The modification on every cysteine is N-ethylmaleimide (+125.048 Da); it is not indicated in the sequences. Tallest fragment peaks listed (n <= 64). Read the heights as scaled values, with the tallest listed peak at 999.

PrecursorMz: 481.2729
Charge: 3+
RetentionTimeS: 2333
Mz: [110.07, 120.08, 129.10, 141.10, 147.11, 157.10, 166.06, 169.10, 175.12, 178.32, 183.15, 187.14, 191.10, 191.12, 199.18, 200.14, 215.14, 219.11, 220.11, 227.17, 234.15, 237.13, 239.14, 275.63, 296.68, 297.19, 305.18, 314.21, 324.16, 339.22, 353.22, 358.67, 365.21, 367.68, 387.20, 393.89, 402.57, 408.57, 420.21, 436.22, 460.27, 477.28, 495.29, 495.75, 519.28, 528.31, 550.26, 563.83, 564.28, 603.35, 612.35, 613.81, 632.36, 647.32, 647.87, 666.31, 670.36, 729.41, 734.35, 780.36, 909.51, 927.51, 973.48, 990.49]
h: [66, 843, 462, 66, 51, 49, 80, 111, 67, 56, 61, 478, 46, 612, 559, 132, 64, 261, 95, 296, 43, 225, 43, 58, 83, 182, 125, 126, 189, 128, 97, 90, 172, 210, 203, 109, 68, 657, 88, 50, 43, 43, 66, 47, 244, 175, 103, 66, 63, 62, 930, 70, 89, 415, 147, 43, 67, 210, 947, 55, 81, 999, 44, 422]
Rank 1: FAPAKPTPIVDASK
Estimated confidence: near certain, 99%
Molecular formula: C67H108N16O19
Precursor mass error: -0.6 ppm
Stretches of unproven order: none
Fragment ions:
927.51  y9
612.35  b6
120.08  imm. F
408.57  y12^3
191.12  a2
129.10  y1-H2O
219.11  b2
519.28  y5
729.41  y7
387.20  b4
297.19  internal PAK
528.31  y10^2
365.21  y7^2
647.87  y13^2
200.14  internal AK
305.18  y3
169.10  internal AP
632.36  y6
420.21  y4
909.51  y9-H2O
141.10  internal AP-CO
563.83  y11^2
495.29  internal PAKPT
603.35  y12-H2O^2
147.11  y1
234.15  y2
Probably co-isolated: TIVHPLNTESAMK, charge 3, m/z 480.92; its peaks: b2 215.14, b3 314.21, y4 436.22, y6 666.31, y7 780.36, y9 990.49

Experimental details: The study's record names Yarrowia lipolytica and Rhodotorula toruloides. Sample conditions: strain: IFO0880; material: cells; method: label-free data-dependent acquisition, Orbitrap Fusion Lumos. Digest: trypsin. The data were collected using HCD fragmentation.